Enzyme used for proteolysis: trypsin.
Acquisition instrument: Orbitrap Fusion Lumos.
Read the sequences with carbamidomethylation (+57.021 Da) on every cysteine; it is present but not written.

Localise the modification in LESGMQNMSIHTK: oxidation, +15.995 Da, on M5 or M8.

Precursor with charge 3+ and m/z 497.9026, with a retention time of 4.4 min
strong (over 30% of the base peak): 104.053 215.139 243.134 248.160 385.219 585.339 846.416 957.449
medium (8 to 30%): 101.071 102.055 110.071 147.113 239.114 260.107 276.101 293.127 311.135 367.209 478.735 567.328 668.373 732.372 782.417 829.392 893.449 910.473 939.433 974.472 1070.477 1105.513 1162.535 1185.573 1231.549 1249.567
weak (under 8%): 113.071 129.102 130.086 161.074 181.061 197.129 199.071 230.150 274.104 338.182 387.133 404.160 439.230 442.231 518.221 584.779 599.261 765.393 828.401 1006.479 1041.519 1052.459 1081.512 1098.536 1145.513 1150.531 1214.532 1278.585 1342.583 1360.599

The modification lies on M8, hence LESGMQNM(ox)SIHTK. M8 accounts for y6 at 732.372, y7 at 846.416 and y8 at 974.472, which M5 cannot do.

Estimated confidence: high
Assigned peaks: imm(Q) 101.071, imm(E) 102.055, imm(M) 104.053, imm(H) 110.071, y1-H2O 129.102, y1-NH3 130.086, y1 147.113, a2 215.139, y2-H2O 230.150, internal HT 239.114, b2 243.134, y2 248.160, internal MQ 260.107, internal ESG 274.104, internal SGM 276.101, internal SIH 338.182, y3-H2O 367.209, y3 385.219, internal SGMQ 404.160, internal SIHT 439.230, y8-H2O++ 478.735, y5-H2O 567.328, y5 585.339, y6-CH4SO 668.373, y6 732.372, y7-CH4SO 782.417, y7-H2O 828.401, y7-NH3 829.392, y7 846.416, y8-CH4SO 910.473, y8-NH3 957.449, y8 974.472, y9-CH4SO 1041.519, y10-CH4SO 1098.536, y9 1105.513, y10-NH3 1145.513, y10 1162.535, y11-CH4SO 1185.573, y11-H2O 1231.549, y11 1249.567, y12-H2O 1360.599